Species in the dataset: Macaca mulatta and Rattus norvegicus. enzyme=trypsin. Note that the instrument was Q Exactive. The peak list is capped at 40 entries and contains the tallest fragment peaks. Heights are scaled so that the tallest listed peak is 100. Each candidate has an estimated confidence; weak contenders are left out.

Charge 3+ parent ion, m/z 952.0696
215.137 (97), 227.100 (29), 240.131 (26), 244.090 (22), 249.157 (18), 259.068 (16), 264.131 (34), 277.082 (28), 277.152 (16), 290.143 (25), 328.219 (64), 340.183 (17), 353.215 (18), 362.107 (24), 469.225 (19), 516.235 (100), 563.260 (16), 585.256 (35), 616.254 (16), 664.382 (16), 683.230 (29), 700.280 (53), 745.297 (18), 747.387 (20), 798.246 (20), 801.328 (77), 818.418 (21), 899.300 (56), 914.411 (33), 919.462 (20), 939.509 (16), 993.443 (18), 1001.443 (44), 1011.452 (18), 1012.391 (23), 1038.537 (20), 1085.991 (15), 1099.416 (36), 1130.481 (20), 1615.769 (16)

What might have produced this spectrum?
TILYFDEEPELEM[+15.9949]ESLTDS[+79.9663]PEDR (confident, 99%)

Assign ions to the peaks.
215.137 [b2], 227.100 [int(EP)], 249.157 [int(LY-CO)], 277.082 [int(EM[+15.9949])], 277.152 [int(LY)], 290.143 [y2], 328.219 [b3], 340.183 [int(PEL)], 469.225 [int(EPEL)], 516.235 [y4], 585.256 [y5-H3PO4], 616.254 [int(PELEM[+15.9949])], 683.230 [y5], 700.280 [y6-H3PO4], 745.297 [int(PELEM[+15.9949]E)], 801.328 [y7-H3PO4], 899.300 [y7], 914.411 [y8-H3PO4], 993.443 [b8-H2O], 1001.443 [y9-H3PO4], 1011.452 [b8], 1012.391 [y8], 1099.416 [y9], 1130.481 [y10-H3PO4]

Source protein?
Protein piccolo (Pclo, Q9JKS6, Rattus norvegicus), residues 1636 to 1658.

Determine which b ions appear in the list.
b2, b3 and b8.

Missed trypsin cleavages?
No, none.

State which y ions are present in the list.
y2, y4, y5, y7, y8 and y9.